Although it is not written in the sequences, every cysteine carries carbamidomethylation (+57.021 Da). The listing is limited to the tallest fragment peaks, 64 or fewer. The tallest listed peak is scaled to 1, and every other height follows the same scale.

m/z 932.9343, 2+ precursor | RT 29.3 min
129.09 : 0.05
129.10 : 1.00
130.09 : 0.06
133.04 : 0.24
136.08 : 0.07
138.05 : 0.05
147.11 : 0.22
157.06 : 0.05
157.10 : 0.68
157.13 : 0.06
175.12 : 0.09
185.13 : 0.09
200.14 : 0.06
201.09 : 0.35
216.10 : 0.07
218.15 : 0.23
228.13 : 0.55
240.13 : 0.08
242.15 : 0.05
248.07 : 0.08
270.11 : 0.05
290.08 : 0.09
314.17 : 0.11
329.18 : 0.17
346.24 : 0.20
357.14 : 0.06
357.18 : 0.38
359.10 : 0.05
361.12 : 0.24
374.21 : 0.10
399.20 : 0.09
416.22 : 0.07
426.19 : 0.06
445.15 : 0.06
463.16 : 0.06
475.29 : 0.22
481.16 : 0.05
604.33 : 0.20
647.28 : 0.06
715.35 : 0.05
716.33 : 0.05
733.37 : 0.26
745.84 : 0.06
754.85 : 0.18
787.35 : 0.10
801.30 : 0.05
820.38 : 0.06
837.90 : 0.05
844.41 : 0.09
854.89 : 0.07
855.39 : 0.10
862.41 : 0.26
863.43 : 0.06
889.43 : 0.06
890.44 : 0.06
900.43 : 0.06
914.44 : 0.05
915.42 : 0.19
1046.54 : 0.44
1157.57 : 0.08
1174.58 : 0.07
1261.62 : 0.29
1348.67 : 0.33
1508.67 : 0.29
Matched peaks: 147.11 = y1 +K, 218.15 = y2 +A, 346.24 = y3 +K, 475.29 = y4 +E, 604.33 = y5 +E, 733.37 = y6 +E, 862.41 = y7 +E, 1046.54 = y9 +LA, 1174.58 = y10 +Q, 1261.62 = y11 +S, 1348.67 = y12 +S, 1508.67 = y13 +C, 754.85 = y13^2, 854.89 = y15^2 +AE, 157.10 = b1 +(+43.01)-I, 228.13 = b2 +A, 357.18 = b3 +E, 130.09 = y1-17, 715.35 = y6-18, 844.41 = y7-18, 1157.57 = y10-17, 745.84 = y13-18^2, 129.10 = a1, 200.14 = a2, 329.18 = a3, 157.13 = int(LA-28), 185.13 = int(LA), 201.09 = int(AE), 216.10 = int(SQ), 242.15 = int(QL), 248.07 = int(CS), 290.08 = int(EC), 314.17 = int(LAE), 361.12 = int(AEC), 463.16 = int(CSSQ), 133.04 = imm C(cam), 855.39 = y15^2 iso1
ID: (+43.01)-IAECSSQLAEEEEKAK - secure
Mods: carbamylation on the N-terminus
Theoretical neutral mass: 1863.8520 Da
Precursor error: +1.1 ppm
Explained intensity: 81%
Backbone bonds with an ion: 14 of 15
Protein match: Myosin-10 (MYH10, P35580)
Residues: 1008-1023
Order not fixed by the main ion series: L8-A9

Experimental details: The sample was prepared from Homo sapiens. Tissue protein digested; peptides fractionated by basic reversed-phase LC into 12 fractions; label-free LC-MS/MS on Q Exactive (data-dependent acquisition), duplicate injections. Experimental condition: material: lung tissue; clinical group: lung squamous cell carcinoma tumor; method: label-free LC-MS/MS, Q Exactive, basic reversed-phase fractionation; fraction: bRPLC fraction 08. Peptides were generated by digestion with trypsin. Ion dissociation was performed by HCD.